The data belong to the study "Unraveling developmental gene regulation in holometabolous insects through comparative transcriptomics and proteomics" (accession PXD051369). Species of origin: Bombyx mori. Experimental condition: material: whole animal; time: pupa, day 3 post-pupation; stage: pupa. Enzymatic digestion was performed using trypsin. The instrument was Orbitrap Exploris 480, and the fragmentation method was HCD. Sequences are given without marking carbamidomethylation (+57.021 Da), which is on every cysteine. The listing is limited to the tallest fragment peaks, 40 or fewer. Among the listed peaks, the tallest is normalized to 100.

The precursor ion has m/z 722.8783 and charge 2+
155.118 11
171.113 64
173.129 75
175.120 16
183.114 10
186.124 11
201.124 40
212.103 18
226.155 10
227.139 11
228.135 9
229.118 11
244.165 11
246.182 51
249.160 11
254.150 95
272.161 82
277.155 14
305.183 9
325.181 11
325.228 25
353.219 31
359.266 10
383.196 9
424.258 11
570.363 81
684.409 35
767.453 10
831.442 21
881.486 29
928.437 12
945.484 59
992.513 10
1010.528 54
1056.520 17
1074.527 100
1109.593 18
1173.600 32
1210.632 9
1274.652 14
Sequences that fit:
  GLTVENM[+15.9949]NPNIVK | 99%
Modifications: oxidation on M7
Precursor error: +2.0 ppm
Explained intensity: 84%
Bond coverage: 9 of 12
Protein: alanine transaminase (A0A8R2LY49)
Position in protein: 41-53
Order not shown by the fragments: G1-L2, P9-N10, V12-K13
Ions assigned:
171.113  b2
173.129  int(TV-CO)
183.114  int(TV-H2O)
201.124  int(TV)
212.103  int(NP)
228.135  int(NI)
229.118  int(VE)
244.165  a3
246.182  y2
254.150  b3-H2O
272.161  b3
353.219  b4-H2O
359.266  y3
424.258  int(PNIV)
570.363  y5
684.409  y6
831.442  y7
881.486  y8-CH4SO
945.484  y8
1010.528  y9-CH4SO
1056.520  y9-H2O
1074.527  y9
1109.593  y10-CH4SO
1173.600  y10
1274.652  y11